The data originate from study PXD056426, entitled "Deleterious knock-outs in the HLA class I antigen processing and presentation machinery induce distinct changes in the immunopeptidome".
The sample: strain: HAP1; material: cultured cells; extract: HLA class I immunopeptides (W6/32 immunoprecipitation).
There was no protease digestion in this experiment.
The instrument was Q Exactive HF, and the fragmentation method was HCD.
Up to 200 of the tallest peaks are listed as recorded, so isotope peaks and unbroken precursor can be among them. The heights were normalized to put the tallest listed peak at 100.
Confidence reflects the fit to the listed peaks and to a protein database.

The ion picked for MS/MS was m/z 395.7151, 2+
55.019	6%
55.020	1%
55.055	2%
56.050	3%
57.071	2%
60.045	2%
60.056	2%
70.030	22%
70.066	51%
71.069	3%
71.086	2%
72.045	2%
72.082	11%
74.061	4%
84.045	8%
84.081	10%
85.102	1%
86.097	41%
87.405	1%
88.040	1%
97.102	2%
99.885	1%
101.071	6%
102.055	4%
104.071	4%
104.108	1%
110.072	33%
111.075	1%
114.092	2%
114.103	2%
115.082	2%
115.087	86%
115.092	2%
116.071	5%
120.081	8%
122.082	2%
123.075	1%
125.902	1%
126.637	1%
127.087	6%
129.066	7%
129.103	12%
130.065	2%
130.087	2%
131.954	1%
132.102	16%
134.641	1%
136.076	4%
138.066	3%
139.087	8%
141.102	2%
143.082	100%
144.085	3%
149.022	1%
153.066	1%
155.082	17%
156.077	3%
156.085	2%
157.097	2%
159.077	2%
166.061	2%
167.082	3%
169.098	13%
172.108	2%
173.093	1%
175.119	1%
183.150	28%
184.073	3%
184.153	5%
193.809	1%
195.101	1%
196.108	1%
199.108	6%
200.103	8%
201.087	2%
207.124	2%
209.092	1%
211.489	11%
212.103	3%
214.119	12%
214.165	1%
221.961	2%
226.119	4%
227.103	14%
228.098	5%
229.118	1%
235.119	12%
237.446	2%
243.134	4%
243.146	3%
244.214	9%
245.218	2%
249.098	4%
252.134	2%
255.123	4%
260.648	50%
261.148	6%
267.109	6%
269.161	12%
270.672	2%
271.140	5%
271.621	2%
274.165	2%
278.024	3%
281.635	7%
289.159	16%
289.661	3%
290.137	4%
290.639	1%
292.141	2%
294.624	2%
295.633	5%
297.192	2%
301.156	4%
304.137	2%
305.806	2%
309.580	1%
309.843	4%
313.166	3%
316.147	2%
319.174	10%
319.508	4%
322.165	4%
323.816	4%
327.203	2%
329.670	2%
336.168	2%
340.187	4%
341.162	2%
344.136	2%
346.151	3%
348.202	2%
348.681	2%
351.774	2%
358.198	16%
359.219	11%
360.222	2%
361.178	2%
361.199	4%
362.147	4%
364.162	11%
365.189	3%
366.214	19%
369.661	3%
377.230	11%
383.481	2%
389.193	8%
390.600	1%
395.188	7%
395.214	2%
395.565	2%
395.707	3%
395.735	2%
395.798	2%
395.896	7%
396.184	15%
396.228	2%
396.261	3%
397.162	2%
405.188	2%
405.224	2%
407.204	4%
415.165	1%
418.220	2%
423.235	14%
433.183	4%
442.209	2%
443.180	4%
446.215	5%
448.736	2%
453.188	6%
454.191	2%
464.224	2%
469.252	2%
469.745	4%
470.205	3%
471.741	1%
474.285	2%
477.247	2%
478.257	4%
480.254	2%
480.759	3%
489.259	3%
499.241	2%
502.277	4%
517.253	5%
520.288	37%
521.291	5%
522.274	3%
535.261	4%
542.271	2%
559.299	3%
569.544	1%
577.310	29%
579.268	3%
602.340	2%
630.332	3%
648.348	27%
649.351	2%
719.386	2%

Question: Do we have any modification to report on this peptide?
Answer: No, there is none to report.

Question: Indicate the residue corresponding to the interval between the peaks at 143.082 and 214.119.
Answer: Spacing 71.037 -> alanine (A), residue mass 71.037.

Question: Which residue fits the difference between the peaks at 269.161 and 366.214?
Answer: A difference of 97.053 is observed; it matches proline (P), residue mass 97.053.

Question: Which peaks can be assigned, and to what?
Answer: 132.102: y1 | 269.161: y2 | 366.214: y3 | 423.235: y4 | 520.288: y5 | 260.648: y5^2 | 577.310: y6 | 289.159: y6^2 | 648.348: y7 | 719.386: y8 | 143.082: b2 | 214.119: b3 | 271.140: b4 | 522.274: b7 | 114.092: y1-H2O | 348.202: y3-H2O | 405.224: y4-H2O | 196.108: b3-H2O | 407.204: b6-H2O | 115.087: a2 | 243.146: a4 | 101.071: internal-AG-CO | 127.087: internal-GP-CO | 129.066: internal-AG | 155.082: internal-GP | 200.103: internal-AAG | 207.124: internal-PH-CO | 212.103: internal-GPG | 226.119: internal-AGP | 235.119: internal-PH | 252.134: internal-PGP | 292.141: internal-GPH | 389.193: internal-PGPH | 70.066: imm(P) | 86.097: imm(L/I) | 110.072: imm(H) | 71.069: imm(P) iso1 | 111.075: imm(H) iso1 | 144.085: b2 iso1 | 156.085: internal-GP iso1 | 261.148: y5^2 iso1 | 289.661: y6^2 iso1 | 521.291: y5 iso1 | 649.351: y7 iso1

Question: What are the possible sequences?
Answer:
1. AAAGPGPHL | 99%

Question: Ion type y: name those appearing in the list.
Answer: y1, y2, y3, y4, y5, y6, y7 and y8.

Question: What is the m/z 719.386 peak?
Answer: Peak at m/z 719.386, assigned y8: the last 8 residues (AAGPGPHL), charge 1+.